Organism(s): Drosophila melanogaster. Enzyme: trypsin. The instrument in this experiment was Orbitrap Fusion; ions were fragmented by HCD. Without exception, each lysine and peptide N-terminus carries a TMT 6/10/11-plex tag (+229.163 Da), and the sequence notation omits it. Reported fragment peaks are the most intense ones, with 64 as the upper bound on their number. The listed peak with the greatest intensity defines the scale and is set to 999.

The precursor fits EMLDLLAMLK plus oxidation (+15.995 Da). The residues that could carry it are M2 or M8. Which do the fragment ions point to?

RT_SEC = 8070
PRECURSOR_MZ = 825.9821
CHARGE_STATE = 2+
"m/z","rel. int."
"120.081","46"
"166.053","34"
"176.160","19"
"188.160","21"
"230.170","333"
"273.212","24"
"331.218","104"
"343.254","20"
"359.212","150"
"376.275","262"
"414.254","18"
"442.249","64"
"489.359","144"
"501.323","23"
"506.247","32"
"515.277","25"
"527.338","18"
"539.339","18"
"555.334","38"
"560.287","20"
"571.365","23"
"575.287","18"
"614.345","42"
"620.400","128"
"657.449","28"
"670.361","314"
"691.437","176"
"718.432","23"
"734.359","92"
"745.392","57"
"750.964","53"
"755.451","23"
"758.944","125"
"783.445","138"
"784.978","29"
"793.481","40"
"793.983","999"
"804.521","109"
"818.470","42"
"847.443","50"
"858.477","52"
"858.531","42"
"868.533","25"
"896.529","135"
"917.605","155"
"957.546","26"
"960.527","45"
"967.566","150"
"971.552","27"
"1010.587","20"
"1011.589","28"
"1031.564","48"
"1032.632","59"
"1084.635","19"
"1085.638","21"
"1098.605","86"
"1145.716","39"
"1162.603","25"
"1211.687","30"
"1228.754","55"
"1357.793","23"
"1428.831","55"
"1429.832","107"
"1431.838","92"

A modification at M2 accounts for y3 at 620.400, y4 at 691.437 and y6 at 917.605, whereas one at M8 does not. M2 is the site: EM[+15.9949]LDLLAMLK.

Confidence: secure, 99%
Fragment matches:
whole tag: 230.170
a1: 331.218
b1: 359.212
y1: 376.275
b2-CH4SO: 442.249
y2: 489.359
b2: 506.247
b3-CH4SO: 555.334
y3: 620.400
b4-CH4SO: 670.361
y4: 691.437
b4: 734.359
b5-CH4SO: 783.445
p-CH4SO++: 793.983
y5: 804.521
b5: 847.443
b6-CH4SO: 896.529
y6: 917.605
b6: 960.527
b7-CH4SO: 967.566
b7: 1031.564
y7: 1032.632
b8-CH4SO: 1098.605
y8: 1145.716
b8: 1162.603
b9-CH4SO: 1211.687
y9-CH4SO: 1228.754